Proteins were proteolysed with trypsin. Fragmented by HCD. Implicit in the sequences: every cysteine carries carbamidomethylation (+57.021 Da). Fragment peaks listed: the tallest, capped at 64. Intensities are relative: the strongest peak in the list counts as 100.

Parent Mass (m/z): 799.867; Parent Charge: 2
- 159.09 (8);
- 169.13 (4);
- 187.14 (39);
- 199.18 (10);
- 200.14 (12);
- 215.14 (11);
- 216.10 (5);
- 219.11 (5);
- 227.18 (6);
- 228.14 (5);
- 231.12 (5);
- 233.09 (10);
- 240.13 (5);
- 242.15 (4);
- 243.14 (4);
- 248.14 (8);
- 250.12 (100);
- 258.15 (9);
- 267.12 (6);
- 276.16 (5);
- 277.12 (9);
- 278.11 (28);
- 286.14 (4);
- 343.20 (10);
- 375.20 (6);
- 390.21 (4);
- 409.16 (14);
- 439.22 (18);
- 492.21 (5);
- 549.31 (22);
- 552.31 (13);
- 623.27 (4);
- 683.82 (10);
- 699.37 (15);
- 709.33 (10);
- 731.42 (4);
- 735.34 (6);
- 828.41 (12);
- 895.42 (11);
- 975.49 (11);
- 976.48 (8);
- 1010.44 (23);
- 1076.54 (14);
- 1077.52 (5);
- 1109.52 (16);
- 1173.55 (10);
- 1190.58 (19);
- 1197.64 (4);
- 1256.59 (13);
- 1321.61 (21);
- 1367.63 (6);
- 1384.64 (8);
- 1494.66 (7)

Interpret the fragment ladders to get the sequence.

Precursor m/z = 799.867, charge = 2+, neutral mass = 1597.719 Da.

Reading from the C-terminal end, the y series starts at water plus a proton (19.018):
y2 276.16: +257.14 = a gap consistent with E + K, or R + T
y3 439.22: +163.06 = Y
y4 552.31: +113.09 = L/I
y5 699.37: +147.06 = F
y6 828.41: +129.04 = E
y7 975.49: +147.08 = F
y8 1076.54: +101.05 = T
y9 1190.58: +114.04 = N
y10 1321.61: +131.03 = M
Subtracting the last y ion from MH+: 277.12 = a gap consistent with N + Y

In the b series, reading runs from the N-terminus and begins at a proton (1.007):
b2 278.11: +277.10 = a gap consistent with N + Y
b3 409.16: +131.05 = M

Putting the steps together: <277.10>MNTFEFLY<257.14>. This is not a full sequence. Leu and Ile weigh the same, so both are written L.

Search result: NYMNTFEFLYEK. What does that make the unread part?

The gap of 277.10 is NY, calculated 277.106.
The gap of 257.14 is EK, calculated 257.138.
Total: 1597.712 Da calculated, 1597.719 Da from the precursor.

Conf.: 99%
Fragment ions: 250.12 a2, 278.11 b2, 1321.61 y10, 1190.58 y9, 439.22 y3, 699.37 y5, 409.16 b3, 1076.54 y8, 552.31 y4, 828.41 y6, 975.49 y7, 1173.55 y9-NH3, 258.15 y2-H2O, 216.10 NT internal, 276.16 y2
Likely co-fragmented peptide: TIQFVDWCPTGFK [z=2] - 215.14 b2, 343.20 b3, 549.31 y5, 709.33 y6, 895.42 y7, 1109.52 y9, 1256.59 y10, 1384.64 y11